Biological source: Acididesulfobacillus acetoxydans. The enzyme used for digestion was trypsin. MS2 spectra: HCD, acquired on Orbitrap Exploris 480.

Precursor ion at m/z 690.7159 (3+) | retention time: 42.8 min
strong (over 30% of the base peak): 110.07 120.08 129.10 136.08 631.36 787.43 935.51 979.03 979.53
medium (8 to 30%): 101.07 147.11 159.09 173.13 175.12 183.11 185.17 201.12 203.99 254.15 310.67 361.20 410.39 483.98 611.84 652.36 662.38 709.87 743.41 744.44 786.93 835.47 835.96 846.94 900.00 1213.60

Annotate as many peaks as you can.
| m/z | ion |
|---|---|
| 101.07 | Imm-Q |
| 173.13 | a2 |
| 175.12 | y1 |
| 183.11 | b2-18 |
| 201.12 | b2 |
| 254.15 | b3-18 |
| 631.36 | y6 |
| 743.41 | y13(2+) |
| 744.44 | y7 |
| 835.47 | y15(2+) |
| 900.00 | y16(2+) |
| 935.51 | y17(2+) |
| 979.03 | y18(2+) |
| 979.53 | y18(2+) isotope |
| 1213.60 | b11 |

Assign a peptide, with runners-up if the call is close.
ISAEAIERDLDLIAQTGVR
Confidence: near certain, 99%

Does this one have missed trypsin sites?
Count: 1. Location: after R8.

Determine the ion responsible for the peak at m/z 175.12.
The peak at m/z 175.12 is the ion y1, which here means the last residue (R), charge 1+.